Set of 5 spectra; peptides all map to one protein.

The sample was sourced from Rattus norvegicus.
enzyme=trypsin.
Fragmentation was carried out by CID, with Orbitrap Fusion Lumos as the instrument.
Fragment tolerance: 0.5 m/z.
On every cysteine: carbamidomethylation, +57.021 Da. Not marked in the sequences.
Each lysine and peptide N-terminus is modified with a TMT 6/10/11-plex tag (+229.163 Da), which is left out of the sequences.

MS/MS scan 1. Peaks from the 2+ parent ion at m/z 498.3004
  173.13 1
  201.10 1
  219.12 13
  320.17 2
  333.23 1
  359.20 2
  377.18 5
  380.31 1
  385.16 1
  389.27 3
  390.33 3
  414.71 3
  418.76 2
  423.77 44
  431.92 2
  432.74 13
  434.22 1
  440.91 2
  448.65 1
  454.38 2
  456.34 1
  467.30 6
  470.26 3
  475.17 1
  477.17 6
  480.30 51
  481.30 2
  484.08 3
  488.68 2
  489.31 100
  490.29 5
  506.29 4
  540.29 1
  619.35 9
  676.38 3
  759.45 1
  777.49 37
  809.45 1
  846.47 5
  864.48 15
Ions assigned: 219.12 y2 +SL | 320.17 y3 +T | 377.18 y4 +G | 506.29 b2 +YL | 619.35 b3 +L | 676.38 b4 +G | 777.49 b5 +T | 864.48 b6 +S | 359.20 y4-H2O | 846.47 b6-H2O | 489.31 prec-H2O++
Rank 1: YLLGTSL
Reliability: confident

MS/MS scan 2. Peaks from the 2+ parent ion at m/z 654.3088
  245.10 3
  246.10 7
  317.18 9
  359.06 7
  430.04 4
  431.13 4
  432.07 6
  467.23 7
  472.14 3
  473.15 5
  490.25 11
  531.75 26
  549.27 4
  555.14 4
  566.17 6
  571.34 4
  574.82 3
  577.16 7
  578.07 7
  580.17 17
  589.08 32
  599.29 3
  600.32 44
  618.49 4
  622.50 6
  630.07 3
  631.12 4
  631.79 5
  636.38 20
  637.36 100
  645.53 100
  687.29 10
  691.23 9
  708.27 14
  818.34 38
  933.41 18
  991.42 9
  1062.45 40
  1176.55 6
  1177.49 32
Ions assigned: 246.10 y2 +NL | 490.25 y4 +DE | 708.27 y6 +SM | 991.42 y8 +PW | 317.18 b1 +S | 600.32 b3 +PW | 687.29 b4 +S | 818.34 b5 +M | 933.41 b6 +D | 1062.45 b7 +E | 1176.55 b8 +N | 472.14 y4-H2O | 473.15 y4-NH3 | 691.23 y6-NH3 | 645.53 prec-H2O++
Rank 1: SPWSMDENL
Reliability: confident

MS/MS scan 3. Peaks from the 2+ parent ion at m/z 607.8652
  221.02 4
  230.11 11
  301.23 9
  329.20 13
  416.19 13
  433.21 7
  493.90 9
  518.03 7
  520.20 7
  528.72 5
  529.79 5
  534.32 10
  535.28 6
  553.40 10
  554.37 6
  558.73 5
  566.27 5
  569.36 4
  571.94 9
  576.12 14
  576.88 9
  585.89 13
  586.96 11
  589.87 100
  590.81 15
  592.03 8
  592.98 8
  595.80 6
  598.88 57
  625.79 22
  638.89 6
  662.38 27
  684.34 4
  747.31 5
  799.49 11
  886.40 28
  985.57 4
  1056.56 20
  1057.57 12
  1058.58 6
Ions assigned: 433.21 y2 +GK | 534.32 y3 +T | 662.38 y5 +GA | 799.49 y6 +H | 886.40 y7 +S | 329.20 b1 +V | 416.19 b2 +S | 553.40 b3 +H | 301.23 a1 | 598.88 prec-H2O++
Rank 1: VSHGATGK
Reliability: confident

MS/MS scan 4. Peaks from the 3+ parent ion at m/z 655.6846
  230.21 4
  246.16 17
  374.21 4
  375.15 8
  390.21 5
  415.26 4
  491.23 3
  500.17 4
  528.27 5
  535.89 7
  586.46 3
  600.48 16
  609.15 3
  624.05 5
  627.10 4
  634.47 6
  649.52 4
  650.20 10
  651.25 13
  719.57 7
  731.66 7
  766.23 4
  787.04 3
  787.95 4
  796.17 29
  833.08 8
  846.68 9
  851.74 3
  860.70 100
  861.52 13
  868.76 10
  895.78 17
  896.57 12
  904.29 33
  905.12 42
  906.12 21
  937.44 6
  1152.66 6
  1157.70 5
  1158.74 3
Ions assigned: 246.16 y2 +AR | 375.15 y3 +E | 651.25 y5 +FE | 766.23 y6 +D | 719.57 y10++ | 833.08 y12++ +NI | 415.26 b2 +AN | 528.27 b3 +I | 535.89 b6++ +GQK | 600.48 b7++ +E | 731.66 b9++ +DF | 796.17 b10++ +E | 860.70 b11++ +E | 895.78 b12++ +A | 787.04 b10-H2O++
Rank 1: ANIGQKEDFEEAR
Reliability: confident

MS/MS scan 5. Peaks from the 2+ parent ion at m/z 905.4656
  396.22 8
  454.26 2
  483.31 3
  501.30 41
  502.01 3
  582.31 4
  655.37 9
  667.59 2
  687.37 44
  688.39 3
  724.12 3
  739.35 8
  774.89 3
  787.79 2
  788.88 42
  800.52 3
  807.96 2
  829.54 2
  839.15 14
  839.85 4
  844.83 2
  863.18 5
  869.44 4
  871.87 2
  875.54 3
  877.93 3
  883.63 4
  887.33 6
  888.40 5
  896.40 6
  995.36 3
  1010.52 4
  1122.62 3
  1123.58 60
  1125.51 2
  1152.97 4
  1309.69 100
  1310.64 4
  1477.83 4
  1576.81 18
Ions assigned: 501.30 y5 | 687.37 y6 +W | 800.52 y7 +I | 1010.52 b6 | 1123.58 b7 +I | 1309.69 b8 +W | 655.37 b8++ | 1477.83 b10 +PA | 1576.81 b11 +V | 483.31 y5-H2O | 896.40 prec-H2O++ | 688.39 y6 iso1 | 1310.64 b8 iso1
Rank 1: EFVEEFIWPAVQS
Reliability: confident

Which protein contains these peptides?
Argininosuccinate synthase (Ass1, P09034).

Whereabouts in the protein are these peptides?
ANIGQKEDFEEAR (36-48), EFVEEFIWPAVQS (67-79), YLLGTSL (87-93), VSHGATGK (114-121), SPWSMDENL (177-185).

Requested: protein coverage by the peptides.
50 of its 412 residues (12%).